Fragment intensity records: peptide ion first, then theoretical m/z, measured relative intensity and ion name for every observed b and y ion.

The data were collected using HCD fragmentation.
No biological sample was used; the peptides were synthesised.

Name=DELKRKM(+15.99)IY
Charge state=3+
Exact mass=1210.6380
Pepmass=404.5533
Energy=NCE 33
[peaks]
182.081 / 100 = y1
245.077 / 45 = b2
295.165 / 7 = y2
363.702 / 3 = y5++
385.730 / 10 = b6++
427.749 / 31 = y6++
459.247 / 15 = b7++
484.292 / 69 = y7++
515.789 / 10 = b8++
548.813 / 11 = y8++
642.357 / 4 = b5
726.397 / 6 = y5
770.452 / 9 = b6
854.492 / 7 = y6

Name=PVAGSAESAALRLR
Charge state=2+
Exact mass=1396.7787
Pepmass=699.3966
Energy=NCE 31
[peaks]
175.119 / 75 = y1
197.128 / 71 = b2
268.166 / 32 = b3
288.203 / 13 = y2
325.187 / 10 = b4
412.219 / 9 = b5
565.817 / 18 = y11++
601.336 / 100 = y12++
612.299 / 22 = b7
628.425 / 7 = y5
650.870 / 31 = y13++
786.494 / 59 = y7
915.537 / 10 = y8
954.489 / 10 = b11
986.574 / 11 = y9
1073.606 / 8 = y10
1110.590 / 26 = b12
1130.628 / 22 = y11
1201.665 / 51 = y12
1223.674 / 34 = b13

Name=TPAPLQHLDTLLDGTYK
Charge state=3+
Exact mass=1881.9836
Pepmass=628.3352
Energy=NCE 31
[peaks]
147.113 / 34 = y1
199.108 / 100 = b2
270.145 / 59 = b3
310.176 / 39 = y2
367.198 / 4 = b4
373.203 / 12 = b7++
411.224 / 15 = y3
429.745 / 2 = b8++
468.245 / 74 = y4
480.282 / 3 = b5
487.259 / 10 = b9++
537.783 / 2 = b10++
583.272 / 50 = y5
608.340 / 10 = b6
638.333 / 33 = y11++
696.356 / 54 = y6
702.362 / 6 = y12++
708.380 / 4 = b13++
745.399 / 6 = b7
758.904 / 10 = y13++
787.415 / 3 = b15++
807.430 / 100 = y14++
809.440 / 22 = y7
842.949 / 34 = y15++
891.475 / 13 = y16++
910.488 / 41 = y8
1025.515 / 64 = y9
1138.599 / 40 = y10
1275.658 / 27 = y11
1403.717 / 2 = y12

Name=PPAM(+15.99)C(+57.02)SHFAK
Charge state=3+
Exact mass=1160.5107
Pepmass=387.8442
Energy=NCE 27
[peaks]
147.113 / 36 = y1
218.150 / 26 = y2
365.218 / 26 = y3
399.157 / 43 = b7++
472.691 / 7 = b8++
484.210 / 8 = y8++
502.277 / 6 = y4
532.736 / 100 = y9++
589.309 / 9 = y5
749.340 / 16 = y6
896.375 / 6 = y7
967.412 / 16 = y8